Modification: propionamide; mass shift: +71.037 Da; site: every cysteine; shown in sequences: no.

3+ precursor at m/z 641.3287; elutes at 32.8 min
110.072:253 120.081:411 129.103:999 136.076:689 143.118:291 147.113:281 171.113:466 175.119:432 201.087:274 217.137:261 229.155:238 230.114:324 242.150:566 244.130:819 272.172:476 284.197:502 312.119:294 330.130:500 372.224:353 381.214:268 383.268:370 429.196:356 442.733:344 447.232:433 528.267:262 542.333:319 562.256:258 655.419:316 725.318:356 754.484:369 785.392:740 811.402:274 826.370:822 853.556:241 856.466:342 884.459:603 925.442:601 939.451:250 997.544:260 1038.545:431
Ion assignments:
826.370 y7
785.392 b7
136.076 Imm-Y
884.459 b8
925.442 y8
447.232 y4
175.119 y1
725.318 y6
442.733 b8 2+
856.466 a8
997.544 b9
562.256 y5
Interpretation: RDGQTLNVLVTYDANSR
Conf.: 99%
Elemental formula: C80H132N26O29 | Explained intensity: 35%

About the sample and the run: Proteins were digested with trypsin. For these measurements the instrument was Q Exactive.